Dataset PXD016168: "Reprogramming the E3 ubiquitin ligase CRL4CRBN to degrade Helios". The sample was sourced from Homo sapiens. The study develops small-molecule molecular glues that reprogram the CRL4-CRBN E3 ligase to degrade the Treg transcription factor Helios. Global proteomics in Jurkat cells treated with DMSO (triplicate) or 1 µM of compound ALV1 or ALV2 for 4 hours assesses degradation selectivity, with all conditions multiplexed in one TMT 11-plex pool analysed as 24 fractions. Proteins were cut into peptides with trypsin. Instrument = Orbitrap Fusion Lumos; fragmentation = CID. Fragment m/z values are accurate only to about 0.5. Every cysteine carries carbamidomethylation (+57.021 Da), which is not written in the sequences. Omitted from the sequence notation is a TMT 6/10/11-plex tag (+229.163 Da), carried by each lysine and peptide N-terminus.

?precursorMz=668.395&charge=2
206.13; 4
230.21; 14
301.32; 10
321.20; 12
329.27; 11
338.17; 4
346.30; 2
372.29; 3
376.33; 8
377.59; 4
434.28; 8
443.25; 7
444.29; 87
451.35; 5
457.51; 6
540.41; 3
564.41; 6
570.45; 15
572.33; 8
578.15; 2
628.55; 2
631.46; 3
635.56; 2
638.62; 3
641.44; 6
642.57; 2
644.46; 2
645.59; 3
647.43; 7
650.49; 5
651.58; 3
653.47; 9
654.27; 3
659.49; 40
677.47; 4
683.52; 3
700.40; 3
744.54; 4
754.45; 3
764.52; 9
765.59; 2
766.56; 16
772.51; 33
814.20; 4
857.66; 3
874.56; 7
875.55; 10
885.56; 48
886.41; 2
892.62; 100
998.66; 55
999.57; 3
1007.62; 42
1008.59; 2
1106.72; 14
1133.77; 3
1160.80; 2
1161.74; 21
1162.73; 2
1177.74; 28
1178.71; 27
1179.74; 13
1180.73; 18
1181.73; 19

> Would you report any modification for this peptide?
Nope.

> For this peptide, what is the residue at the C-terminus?
Arginine, R.

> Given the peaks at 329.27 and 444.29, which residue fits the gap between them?
gap=115.02; residue=aspartate (D); residue mass=115.03

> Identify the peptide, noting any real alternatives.
VDQSLLLYR (confident)

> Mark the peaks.
y7 892.62; b2 444.29; b7 998.66; b6 885.56; y8 1007.62; parent-18(2+) 659.49; b5 772.51; b8 1161.74; y2-17 321.20; b1 329.27; y7-17 875.55; a1 301.32; y6 764.52; b3 572.33; y3-17 434.28; y7-18 874.56; b4-18 641.44; y4 564.41; y3 451.35; y2 338.17; y5 677.47; a5 744.54; b5-18 754.45; a4 631.46; b7 M+1 999.57; a6 857.66; a8 1133.77; b6 M+1 886.41; y6 M+1 765.59; y8 M+1 1008.59; b8 M+1 1162.73; b4-18 M+1 642.57

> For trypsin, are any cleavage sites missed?
Count: 0.